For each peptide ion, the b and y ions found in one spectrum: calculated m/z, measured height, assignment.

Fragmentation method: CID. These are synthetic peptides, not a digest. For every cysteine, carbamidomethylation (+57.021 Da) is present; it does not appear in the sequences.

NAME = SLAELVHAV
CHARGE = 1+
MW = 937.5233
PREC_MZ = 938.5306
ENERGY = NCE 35
326.182=170 <y3>; 401.203=10 <b4>
425.251=50 <y4>; 514.287=50 <b5>
538.335=40 <y5>; 613.356=90 <b6>
667.377=30 <y6>; 738.414=40 <y7>
750.414=510 <b7>; 821.452=1000 <b8>

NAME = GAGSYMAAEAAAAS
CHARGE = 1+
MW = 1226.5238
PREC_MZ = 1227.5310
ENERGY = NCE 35
567.223=10 <b6>; 638.260=50 <b7>
709.297=50 <b8>; 838.340=90 <b9>
909.377=170 <b10>; 980.414=400 <b11>
1051.451=630 <b12>; 1122.488=1000 <b13>

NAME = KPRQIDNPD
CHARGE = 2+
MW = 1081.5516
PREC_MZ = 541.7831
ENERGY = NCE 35
226.155=92 <b2>; 231.098=1000 <y2>
345.140=308 <y3>; 382.256=46 <b3>
426.738=169 <b7++>; 429.209=46 <y7++>
460.167=46 <y4>; 475.264=415 <b8++>
477.736=154 <y8++>; 510.315=400 <b4>
573.251=31 <y5>; 701.310=31 <y6>
738.426=815 <b6>; 852.469=738 <b7>
857.411=108 <y7>; 954.464=154 <y8>